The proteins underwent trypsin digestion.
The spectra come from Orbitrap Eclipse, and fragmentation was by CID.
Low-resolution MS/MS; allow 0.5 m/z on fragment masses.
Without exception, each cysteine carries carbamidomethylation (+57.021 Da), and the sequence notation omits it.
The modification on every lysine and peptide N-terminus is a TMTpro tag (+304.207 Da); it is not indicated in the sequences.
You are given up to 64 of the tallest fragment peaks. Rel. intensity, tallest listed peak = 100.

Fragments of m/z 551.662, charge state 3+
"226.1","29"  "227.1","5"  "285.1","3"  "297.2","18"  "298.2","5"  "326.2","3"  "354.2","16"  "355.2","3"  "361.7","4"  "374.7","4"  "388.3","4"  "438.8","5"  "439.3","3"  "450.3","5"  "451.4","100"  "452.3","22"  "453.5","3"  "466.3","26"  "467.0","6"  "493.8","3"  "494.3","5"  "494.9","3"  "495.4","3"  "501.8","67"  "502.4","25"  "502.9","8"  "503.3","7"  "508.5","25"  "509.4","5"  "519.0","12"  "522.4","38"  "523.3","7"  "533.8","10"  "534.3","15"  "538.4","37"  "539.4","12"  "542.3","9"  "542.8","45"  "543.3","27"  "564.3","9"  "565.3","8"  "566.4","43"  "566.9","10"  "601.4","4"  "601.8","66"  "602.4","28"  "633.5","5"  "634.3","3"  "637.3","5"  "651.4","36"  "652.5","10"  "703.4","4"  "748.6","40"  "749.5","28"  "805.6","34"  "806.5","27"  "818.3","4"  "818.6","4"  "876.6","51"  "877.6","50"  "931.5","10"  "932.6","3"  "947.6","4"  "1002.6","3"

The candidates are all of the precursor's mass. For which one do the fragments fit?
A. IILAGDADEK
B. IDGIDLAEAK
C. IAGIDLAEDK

Answer: B

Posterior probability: 99%
Peak assignments: 226.1 (y1^2+) | 326.2 (y3^2+) | 361.7 (y4^2+) | 451.4 (y1) | 452.3 (y1 isotope) | 466.3 (b6^2+) | 501.8 (b7^2+) | 522.4 (y2) | 523.3 (y2 isotope) | 566.4 (b8^2+) | 601.8 (b9^2+) | 633.5 (y3-H2O) | 651.4 (y3) | 652.5 (y3 isotope) | 703.4 (b4) | 931.5 (b6) | 1002.6 (b7)